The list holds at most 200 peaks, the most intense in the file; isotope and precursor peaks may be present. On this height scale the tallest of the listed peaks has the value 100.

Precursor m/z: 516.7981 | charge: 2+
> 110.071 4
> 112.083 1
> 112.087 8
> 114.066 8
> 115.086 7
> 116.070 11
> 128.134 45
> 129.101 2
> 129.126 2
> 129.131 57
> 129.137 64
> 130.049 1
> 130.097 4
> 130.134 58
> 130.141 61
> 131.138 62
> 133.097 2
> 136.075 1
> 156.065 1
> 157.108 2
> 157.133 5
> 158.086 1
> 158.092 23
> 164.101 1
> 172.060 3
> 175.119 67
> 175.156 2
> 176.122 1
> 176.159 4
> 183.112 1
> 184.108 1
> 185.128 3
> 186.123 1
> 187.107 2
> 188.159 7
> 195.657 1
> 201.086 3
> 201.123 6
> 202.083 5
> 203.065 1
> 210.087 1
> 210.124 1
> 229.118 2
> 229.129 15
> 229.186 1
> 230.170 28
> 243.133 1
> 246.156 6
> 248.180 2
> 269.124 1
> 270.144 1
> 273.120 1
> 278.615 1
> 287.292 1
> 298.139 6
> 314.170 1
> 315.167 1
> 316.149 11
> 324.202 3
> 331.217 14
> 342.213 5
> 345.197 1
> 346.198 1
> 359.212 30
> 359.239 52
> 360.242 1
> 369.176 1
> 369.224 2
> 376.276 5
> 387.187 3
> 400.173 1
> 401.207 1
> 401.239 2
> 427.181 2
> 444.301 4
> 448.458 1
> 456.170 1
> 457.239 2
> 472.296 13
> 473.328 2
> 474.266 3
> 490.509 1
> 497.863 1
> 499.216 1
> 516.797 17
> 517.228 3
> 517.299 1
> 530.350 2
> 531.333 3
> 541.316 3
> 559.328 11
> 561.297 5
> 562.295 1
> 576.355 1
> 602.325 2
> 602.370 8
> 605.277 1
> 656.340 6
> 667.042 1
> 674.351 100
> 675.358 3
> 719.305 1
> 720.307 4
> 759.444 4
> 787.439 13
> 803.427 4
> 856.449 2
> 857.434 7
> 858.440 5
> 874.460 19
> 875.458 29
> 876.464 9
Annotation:
175.119: y1+ +R
246.156: y2+ +A
359.239: y3+ +L
474.266: y4+ +D
561.297: y5+ +S
359.212: b1+ +(+229.16)-E
472.296: b2+ +L
559.328: b3+ +S
674.351: b4+ +D
787.439: b5+ +L
157.108: y1-H2O+
158.092: y1-NH3+
229.129: y2-NH3+
342.213: y3-NH3+
457.239: y4-NH3+
541.316: b3-H2O+
656.340: b4-H2O+
331.217: a1+
444.301: a2+
531.333: a3+
759.444: a5+
516.797: precursor++
157.133: LA-CO internal
183.112: LS-H2O internal
185.128: LA internal
201.123: LS internal
203.065: SD internal
229.118: DL internal
298.139: LSD-H2O internal
316.149: LSD internal
387.187: SDLA internal
112.087: immonium R-NH3
230.170: cleaved tag
128.134: reporter ion
129.126: reporter ion
129.131: reporter ion
129.137: reporter ion
130.134: reporter ion
130.141: reporter ion
131.138: reporter ion
176.122: y1+ isotope
360.242: y3+ isotope
517.299: precursor++ isotope
562.295: y5+ isotope
675.358: b4+ isotope
Interpretation: (+229.16)-ELSDLAR (prob. 0.50) or (+229.16)-EISDIAR (prob. 0.50)

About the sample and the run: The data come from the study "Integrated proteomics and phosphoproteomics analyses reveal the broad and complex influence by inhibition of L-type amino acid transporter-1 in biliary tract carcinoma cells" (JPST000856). Derived from Homo sapiens. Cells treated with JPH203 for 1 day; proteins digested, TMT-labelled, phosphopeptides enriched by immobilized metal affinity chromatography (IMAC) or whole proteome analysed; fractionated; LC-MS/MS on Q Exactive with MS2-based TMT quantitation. Experimental condition: strain: KKU-100; material: biliary tract cancer cells; extract: whole proteome. The protease here was trypsin. Acquired on Q Exactive.